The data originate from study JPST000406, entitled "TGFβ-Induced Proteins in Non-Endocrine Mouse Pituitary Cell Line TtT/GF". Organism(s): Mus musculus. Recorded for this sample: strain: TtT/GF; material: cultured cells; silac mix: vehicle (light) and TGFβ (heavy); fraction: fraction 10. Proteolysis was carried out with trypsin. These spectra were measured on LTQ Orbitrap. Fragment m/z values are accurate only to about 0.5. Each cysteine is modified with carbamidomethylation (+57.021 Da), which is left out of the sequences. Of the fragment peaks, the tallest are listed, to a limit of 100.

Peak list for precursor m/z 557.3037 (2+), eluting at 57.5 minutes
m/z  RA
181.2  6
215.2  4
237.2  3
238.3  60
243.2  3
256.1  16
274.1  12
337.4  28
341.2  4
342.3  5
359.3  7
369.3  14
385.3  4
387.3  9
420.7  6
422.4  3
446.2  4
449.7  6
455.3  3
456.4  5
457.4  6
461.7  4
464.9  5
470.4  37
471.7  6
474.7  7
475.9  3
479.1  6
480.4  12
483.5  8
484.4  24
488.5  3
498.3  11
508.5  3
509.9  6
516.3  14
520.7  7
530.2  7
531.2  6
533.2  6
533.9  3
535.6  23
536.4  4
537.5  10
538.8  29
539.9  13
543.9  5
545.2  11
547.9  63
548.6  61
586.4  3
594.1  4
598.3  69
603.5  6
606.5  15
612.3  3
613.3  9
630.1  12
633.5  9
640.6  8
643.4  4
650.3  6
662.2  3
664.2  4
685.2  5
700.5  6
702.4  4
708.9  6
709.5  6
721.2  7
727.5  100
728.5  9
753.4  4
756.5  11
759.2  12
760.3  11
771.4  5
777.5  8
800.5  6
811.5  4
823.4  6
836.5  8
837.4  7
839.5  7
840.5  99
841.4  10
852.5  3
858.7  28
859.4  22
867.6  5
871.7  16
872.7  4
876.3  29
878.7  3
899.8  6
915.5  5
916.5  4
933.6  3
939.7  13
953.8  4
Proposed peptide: SSVLENFVGR(+6.02) (99%)
Modifications: a heavy SILAC label on R10
Mass error: +0.6 ppm
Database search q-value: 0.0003
Order not shown by the fragments: none
Fragment matches: 727.5 -> y6, 840.5 -> y7, 598.3 -> y5, 547.9 -> parent-H2O++, 238.3 -> y2, 470.4 -> y8++, 337.4 -> y3, 484.4 -> y4, 256.1 -> b3-H2O, 516.3 -> b5, 369.3 -> b4-H2O, 939.7 -> y8, 274.1 -> b3, 498.3 -> b5-H2O, 841.4 -> y7 isotope, 387.3 -> b4, 613.3 -> b6-NH3, 728.5 -> y6 isotope, 777.5 -> b7, 359.3 -> a4, 181.2 -> y1, 915.5 -> b9-H2O, 612.3 -> b6-H2O, 933.6 -> b9